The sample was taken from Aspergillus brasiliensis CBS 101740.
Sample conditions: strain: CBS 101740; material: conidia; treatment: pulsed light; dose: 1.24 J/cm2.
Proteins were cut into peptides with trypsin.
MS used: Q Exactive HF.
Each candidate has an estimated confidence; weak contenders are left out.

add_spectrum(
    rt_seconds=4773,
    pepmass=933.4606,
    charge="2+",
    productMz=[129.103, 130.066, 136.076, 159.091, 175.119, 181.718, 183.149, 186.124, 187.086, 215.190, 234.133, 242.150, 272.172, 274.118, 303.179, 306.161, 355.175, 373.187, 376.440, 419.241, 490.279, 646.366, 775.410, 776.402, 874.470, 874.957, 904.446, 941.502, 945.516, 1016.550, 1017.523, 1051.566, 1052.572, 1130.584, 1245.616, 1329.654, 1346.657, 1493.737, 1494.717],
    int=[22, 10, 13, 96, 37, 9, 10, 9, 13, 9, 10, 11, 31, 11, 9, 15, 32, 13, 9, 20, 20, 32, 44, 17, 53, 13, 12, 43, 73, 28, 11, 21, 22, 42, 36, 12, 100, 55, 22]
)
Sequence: VSWFTDNAAVEGVAFPR
Est. probability: 0.99
PTMs: none
Calculated monoisotopic mass: 1864.9108 Da
Cleavages seen: 13 of 16
Source protein: 6-phosphogluconolactonase (ASPBRDRAFT_52938, A0A1L9UTU5)
Position in protein: 246-262
Protein's organism: Aspergillus brasiliensis
Residues the ladder does not order: V1-W3, G12-V13
Assignments:
Imm-W: 159.091
y1: 175.119
int. AAV: 242.150
y2: 272.172
int. SW: 274.118
b3-H2O: 355.175
b3: 373.187
y3: 419.241
y4: 490.279
y6: 646.366
y7: 775.410
y8: 874.470
y9: 945.516
y10: 1016.550
y11: 1130.584
y12: 1245.616
y13-NH3: 1329.654
y13: 1346.657
y14: 1493.737